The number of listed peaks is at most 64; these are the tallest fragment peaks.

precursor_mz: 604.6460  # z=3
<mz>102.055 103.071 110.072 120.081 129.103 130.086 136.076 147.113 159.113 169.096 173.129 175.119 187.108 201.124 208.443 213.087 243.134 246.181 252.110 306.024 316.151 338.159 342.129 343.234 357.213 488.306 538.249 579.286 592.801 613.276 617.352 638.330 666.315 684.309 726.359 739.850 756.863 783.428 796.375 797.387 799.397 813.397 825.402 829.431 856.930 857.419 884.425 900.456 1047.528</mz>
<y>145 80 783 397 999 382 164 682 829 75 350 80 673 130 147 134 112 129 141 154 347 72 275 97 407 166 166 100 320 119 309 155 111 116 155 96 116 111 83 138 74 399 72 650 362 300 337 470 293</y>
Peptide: VSLDVNHFAPDELT[+27.9949]VK
Conf.: high, 90%
Calculated monoisotopic mass: 1810.9101 Da | Mass error: +3.3 ppm | Explained intensity: 74% | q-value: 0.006 | From protein: Heat shock protein beta-1 (HSPB1, P04792) | Order not fixed by the main ion series: D4-N6, P10-D11, L13-T14
Peak assignments: [(129.10, "y1-H2O"), (159.11, "a2"), (110.07, "immonium H"), (147.11, "y1"), (187.11, "b2"), (829.43, "y7"), (900.46, "y8"), (357.21, "y3-H2O"), (120.08, "immonium F"), (130.09, "y1-NH3"), (856.93, "y15++"), (173.13, "int. SL-CO"), (316.15, "int. SLD"), (592.80, "y10++"), (617.35, "y5"), (1047.53, "y9"), (342.13, "int. PDE"), (488.31, "y4"), (102.06, "immonium E"), (252.11, "int. NH"), (213.09, "int. PD"), (201.12, "int. SL"), (246.18, "y2"), (756.86, "y13++"), (243.13, "int. EL"), (169.10, "b2-H2O")]

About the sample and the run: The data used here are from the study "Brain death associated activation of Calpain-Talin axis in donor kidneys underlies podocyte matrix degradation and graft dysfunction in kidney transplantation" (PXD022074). The sample was sourced from Homo sapiens. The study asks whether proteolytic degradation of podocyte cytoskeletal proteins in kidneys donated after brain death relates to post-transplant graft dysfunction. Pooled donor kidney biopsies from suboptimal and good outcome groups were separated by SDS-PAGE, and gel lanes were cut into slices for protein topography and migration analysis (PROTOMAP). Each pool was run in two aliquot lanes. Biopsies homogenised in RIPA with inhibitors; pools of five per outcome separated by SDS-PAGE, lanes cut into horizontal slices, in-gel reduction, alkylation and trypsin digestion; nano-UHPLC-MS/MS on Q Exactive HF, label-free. The sample: run type: fraction series; material: kidney cortex biopsy, pooled; fraction: gel slice 19. Enzyme: trypsin. MS/MS acquired on Q Exactive HF.